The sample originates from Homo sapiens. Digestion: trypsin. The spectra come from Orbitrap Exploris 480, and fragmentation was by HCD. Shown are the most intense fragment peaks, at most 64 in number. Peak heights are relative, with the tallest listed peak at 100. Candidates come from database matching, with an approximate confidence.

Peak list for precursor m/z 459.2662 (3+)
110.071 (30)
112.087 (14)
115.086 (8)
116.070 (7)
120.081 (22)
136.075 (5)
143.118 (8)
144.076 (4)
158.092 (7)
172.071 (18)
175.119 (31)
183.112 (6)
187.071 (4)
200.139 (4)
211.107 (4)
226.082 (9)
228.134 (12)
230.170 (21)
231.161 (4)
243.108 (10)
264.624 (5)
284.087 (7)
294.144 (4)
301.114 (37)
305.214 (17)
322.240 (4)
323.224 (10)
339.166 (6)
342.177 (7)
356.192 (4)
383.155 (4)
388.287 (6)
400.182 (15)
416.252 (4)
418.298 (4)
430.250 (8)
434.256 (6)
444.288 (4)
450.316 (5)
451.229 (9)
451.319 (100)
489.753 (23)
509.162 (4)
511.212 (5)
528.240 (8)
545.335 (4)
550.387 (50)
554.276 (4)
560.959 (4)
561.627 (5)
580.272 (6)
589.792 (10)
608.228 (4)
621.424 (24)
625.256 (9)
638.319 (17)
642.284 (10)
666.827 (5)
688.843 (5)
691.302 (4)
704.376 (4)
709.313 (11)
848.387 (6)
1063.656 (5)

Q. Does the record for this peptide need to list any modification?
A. Yes. The peptide carries the following: a TMTpro tag on K10.

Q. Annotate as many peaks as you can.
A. y1 +K(+304.21) 451.319; y2 +V 550.387; y3 +A 621.424; b2 +NG 172.071; b3 +E 301.114; b4 +V 400.182; b5 +Q 528.240; b6 +N 642.284; b3-NH3 284.087; b4-NH3 383.155; b5-NH3 511.212; b6-NH3 625.256; a2 144.076; internal GE 187.071; internal VQ-CO 200.139; internal VQ 228.134; internal QN 243.108; internal VQN 342.177; internal QNL 356.192; cleaved tag 305.214

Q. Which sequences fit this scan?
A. NGEVQNLAVK(+304.21)
Probability correct: 99%

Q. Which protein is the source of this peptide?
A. Cullin-associated NEDD8-dissociated protein 2 (CAND2, O75155), residues 61 to 70 (other genes whose proteins hold it: 1).

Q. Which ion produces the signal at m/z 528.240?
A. The signal at m/z 528.240 is annotated b5: the first 5 residues (NGEVQ), charge 1+.